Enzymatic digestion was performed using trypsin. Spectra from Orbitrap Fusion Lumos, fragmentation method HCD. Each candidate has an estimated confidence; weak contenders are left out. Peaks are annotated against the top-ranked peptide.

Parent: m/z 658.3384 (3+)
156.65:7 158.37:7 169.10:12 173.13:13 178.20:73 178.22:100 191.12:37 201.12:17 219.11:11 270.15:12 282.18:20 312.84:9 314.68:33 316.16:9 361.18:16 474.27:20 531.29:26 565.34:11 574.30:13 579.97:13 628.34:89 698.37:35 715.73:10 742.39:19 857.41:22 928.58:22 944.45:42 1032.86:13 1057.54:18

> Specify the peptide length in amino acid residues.
A total of 19 residues.

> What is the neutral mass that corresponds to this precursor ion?
First m/z − 1.00728, then × 3: 1971.993 Da.

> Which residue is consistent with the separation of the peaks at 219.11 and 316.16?
Delta = 97.05; match: proline (P) (residue mass 97.05).

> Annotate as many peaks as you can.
{"y(3)": 361.18, "y(4)": 474.27, "y(5)": 531.29, "y(6)": 628.34, "y(6)^2": 314.68, "y(7)": 742.39, "y(8)": 857.41, "y(9)": 944.45, "y(10)": 1057.54, "b(2)": 219.11, "b(3)": 316.16, "a(2)": 191.12, "internal PA": 169.10, "internal SL-CO": 173.13, "internal SL": 201.12, "internal PAL": 282.18}

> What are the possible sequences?
AFPALTSLDLSDNPGLGER
Posterior probability: 0.99
Alternative assignments: nothing close